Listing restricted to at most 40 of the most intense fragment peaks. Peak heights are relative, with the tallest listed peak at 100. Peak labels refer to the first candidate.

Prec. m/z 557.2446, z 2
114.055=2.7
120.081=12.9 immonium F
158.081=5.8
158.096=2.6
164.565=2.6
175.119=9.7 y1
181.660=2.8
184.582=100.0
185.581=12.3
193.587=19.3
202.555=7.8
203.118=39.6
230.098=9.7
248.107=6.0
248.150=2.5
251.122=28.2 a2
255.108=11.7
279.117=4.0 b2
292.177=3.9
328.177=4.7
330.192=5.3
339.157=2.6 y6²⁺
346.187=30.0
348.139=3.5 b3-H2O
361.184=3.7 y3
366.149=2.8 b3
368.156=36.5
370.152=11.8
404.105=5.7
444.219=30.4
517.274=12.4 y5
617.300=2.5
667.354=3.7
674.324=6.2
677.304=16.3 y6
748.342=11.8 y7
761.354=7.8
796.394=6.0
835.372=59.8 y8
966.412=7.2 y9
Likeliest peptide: FMSAC[Carbamidomethyl]GVADR
Probability: 0.99
Formula: C45H72N14O15S2; Precursor error: +0.3 ppm; Matched intensity: 32%; Backbone bonds with an ion: 7 of 9; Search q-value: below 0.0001; Protein match: Phospho-2-dehydro-3-deoxyheptonate aldolase AroG (aroG, O53512); Neutral mass: 1112.475 Da; Order not shown by the fragments: G6-V7, A8-D9
Another precursor seems to contribute: ANRLPDELSGGEQQR/3 at m/z 557.28, with y5 617.300, b6 667.354, y6 674.324, y7 761.354, b7 796.394

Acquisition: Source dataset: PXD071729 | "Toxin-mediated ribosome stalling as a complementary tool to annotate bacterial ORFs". The sample under study is from Mycobacterium tuberculosis H37Rv. Protease for the digest: trypsin. Source instrument: Orbitrap Eclipse.